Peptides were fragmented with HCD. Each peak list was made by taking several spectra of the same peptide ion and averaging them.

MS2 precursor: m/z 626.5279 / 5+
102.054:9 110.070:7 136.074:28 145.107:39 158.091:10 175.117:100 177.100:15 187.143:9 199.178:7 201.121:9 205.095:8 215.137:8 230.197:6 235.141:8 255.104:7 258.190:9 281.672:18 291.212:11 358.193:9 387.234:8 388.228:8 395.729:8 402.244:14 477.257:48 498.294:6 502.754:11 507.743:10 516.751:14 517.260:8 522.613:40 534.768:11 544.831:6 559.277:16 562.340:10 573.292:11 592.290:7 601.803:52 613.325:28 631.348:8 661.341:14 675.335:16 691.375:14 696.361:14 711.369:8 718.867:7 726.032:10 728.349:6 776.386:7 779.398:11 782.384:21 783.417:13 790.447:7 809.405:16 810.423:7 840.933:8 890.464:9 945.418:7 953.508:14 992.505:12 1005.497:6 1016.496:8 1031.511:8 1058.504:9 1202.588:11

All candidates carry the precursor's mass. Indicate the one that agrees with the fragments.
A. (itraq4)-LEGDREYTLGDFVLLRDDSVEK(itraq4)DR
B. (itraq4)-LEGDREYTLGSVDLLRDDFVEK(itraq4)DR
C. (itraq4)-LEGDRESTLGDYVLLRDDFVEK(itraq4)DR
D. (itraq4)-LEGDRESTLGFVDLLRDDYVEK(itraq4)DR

D = (itraq4)-LEGDRESTLGFVDLLRDDYVEK(itraq4)DR.

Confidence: very high, 99%
Fragment ions:
175.117  y1
601.803  b10 2+
477.257  y6 2+
522.613  y11 3+
145.107  whole tag
136.074  Imm-Y
782.384  b13 2+
281.672  y3 2+
675.335  b11 2+
559.277  b4
177.100  int(GF-CO)
691.375  y4
516.751  b8 2+
402.244  int(EK(itraq4))
953.508  y6
783.417  y11 2+
992.505  y15 2+
1202.588  b10
534.768  y7 2+
573.292  b9 2+
726.032  b18 3+
158.091  y1-NH3
562.340  y3
507.743  b8-H2O 2+
890.464  y13 2+
258.190  b1
102.054  Imm-E
187.143  int(TL-CO)
358.193  b5 2+
517.260  int(EK(itraq4)D)
205.095  int(GF)
388.228  int(K(itraq4)D)
395.729  y5 2+
840.933  y12 2+
215.137  int(TL)
387.234  b2
790.447  y5
592.290  y8 2+
230.197  a1
498.294  int(DLLR)